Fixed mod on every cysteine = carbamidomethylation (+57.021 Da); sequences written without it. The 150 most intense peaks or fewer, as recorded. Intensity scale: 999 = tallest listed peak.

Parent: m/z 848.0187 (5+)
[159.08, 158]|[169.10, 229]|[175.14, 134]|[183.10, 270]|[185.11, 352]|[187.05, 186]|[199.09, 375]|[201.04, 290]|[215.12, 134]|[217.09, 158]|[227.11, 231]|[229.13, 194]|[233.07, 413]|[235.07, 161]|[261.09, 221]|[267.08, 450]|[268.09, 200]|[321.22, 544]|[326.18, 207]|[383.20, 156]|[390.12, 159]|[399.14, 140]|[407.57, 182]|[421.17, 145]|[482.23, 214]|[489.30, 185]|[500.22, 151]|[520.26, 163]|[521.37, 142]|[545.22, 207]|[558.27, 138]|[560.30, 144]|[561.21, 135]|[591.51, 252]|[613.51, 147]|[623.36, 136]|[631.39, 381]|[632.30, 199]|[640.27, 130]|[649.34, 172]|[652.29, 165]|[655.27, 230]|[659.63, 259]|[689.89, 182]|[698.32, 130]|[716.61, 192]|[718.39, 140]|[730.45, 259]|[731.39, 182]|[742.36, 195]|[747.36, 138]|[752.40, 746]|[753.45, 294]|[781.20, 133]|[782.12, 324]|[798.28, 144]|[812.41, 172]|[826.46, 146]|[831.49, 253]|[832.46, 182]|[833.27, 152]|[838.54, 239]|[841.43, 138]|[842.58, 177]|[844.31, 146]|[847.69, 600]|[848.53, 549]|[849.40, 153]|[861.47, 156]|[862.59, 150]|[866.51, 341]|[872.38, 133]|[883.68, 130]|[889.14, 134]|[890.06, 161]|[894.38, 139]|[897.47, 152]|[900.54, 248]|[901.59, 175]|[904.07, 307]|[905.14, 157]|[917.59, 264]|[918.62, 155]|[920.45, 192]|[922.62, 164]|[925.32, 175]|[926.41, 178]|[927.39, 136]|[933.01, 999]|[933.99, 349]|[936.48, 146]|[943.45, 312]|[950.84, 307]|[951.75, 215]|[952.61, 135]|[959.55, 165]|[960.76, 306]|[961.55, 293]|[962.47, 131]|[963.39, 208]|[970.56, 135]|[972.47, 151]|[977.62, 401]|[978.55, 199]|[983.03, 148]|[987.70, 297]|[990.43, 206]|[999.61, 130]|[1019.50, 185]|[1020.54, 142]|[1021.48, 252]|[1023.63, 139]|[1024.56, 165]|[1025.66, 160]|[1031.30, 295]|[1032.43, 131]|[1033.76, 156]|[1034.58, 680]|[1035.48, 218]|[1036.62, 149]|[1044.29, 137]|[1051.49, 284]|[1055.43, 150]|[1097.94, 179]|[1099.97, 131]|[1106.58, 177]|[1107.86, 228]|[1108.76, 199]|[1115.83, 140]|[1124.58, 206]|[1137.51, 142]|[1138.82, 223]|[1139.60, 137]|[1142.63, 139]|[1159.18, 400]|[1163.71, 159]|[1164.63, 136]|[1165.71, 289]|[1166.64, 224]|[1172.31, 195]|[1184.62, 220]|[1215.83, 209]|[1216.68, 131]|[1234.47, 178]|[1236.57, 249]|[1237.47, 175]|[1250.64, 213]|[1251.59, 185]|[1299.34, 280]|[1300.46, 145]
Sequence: no reliable match
Precursor neutral mass: 4235.057 Da

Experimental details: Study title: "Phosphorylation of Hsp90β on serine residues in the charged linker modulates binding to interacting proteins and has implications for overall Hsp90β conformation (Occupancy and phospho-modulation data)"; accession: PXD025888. The specimen is from Homo sapiens. Data were collected on Orbitrap Fusion. MS2 resolution: low (0.5 m/z tolerance).